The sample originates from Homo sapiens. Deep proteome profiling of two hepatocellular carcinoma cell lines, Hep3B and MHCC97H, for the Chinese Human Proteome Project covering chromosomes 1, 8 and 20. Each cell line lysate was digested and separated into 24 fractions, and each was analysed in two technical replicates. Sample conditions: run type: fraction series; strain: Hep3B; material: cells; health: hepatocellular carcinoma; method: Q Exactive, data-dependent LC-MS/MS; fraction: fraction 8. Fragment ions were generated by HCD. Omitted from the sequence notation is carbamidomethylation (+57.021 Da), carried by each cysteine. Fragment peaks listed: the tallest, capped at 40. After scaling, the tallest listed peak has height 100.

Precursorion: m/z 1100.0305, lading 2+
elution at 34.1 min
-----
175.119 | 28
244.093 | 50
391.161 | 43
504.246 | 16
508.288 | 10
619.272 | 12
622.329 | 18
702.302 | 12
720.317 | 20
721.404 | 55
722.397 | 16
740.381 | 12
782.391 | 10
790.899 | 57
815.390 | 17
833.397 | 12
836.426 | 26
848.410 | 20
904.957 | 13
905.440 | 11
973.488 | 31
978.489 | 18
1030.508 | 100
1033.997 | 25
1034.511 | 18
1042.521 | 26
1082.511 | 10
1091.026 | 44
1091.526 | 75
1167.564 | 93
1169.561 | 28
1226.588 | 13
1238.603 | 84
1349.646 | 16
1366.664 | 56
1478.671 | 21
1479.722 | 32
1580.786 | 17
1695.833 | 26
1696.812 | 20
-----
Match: DQFLDTLQAHGHDVNSFVR - very high
Elemental formula: C96H143N29O31
Backbone bonds with an ion: 16 of 18
Protein's organism: Homo sapiens
Order not fixed by the main ion series: S16-V18
Ions assigned: 175.119 [y1]; 244.093 [b2]; 391.161 [b3]; 504.246 [b4]; 508.288 [y4]; 619.272 [b5]; 622.329 [y5]; 702.302 [b6-H2O]; 720.317 [b6]; 721.404 [y6]; 740.381 [y13(2+)]; 782.391 [y14-NH3(2+)]; 790.899 [y14(2+)]; 815.390 [b7-H2O]; 833.397 [b7]; 836.426 [y7]; 848.410 [y15(2+)]; 904.957 [y16(2+)]; 973.488 [y8]; 978.489 [y17(2+)]; 1030.508 [y9]; 1033.997 [y18-NH3(2+)]; 1042.521 [y18(2+)]; 1091.026 [precursor-H2O(2+)]; 1091.526 [precursor-NH3(2+)]; 1167.564 [y10]; 1169.561 [b10]; 1226.588 [b11]; 1238.603 [y11]; 1349.646 [y12-NH3]; 1366.664 [y12]; 1478.671 [b13]; 1580.786 [y14]; 1695.833 [y15]